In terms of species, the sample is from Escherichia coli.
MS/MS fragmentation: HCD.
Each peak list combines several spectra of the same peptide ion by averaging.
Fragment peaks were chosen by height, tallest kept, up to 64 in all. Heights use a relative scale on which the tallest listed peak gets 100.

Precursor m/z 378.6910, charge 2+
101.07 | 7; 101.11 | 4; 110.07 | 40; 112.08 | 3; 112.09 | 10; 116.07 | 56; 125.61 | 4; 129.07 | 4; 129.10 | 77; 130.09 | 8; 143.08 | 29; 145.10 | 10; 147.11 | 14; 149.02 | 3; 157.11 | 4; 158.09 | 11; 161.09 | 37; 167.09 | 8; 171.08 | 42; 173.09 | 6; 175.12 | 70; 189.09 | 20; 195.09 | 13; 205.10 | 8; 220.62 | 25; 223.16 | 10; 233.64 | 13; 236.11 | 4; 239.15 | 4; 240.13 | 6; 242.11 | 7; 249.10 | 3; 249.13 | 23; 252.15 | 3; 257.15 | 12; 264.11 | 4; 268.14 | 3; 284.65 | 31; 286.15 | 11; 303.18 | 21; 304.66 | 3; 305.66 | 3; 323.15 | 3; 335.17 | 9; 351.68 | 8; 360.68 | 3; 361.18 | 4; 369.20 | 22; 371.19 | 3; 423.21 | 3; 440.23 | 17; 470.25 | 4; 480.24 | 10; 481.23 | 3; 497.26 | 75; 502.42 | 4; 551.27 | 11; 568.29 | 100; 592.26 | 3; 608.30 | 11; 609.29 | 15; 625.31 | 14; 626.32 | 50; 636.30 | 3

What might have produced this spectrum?
STAGHQR
ID confidence: secure
Could also be: none

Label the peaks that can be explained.
y_5 568.29
y_4 497.26
y_1 175.12
b_2-H2O 171.08
imm. H 110.07
a_2 161.09
y_5(2+) 284.65
y_4(2+) 249.13
y_2 303.18
b_2 189.09
y_3 440.23
int. GH 195.09
y_1-NH3 158.09
y_2-NH3 286.15
y_5-NH3 551.27
imm. R-NH3 112.09
int. TA-CO 145.10
y_6(2+) 335.17
int. GH-CO 167.09
b_3-H2O 242.11
imm. Q 101.07
int. TA 173.09
y_1-H2O 157.11
int. AG 129.07
int. GHQ 323.15
y_3-NH3 423.21

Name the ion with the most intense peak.
The peak at m/z 568.29 belongs to y_5, i.e. the last 5 residues (AGHQR), charge 1+.

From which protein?
Insertion element IS1 1 protein InsA (insA1, P0CF07), residues 23 to 29; it is shared, with other genes numbering 8.

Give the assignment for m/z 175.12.
The annotation at m/z 175.12 is y_1, which stands for the last residue (R), charge 1+.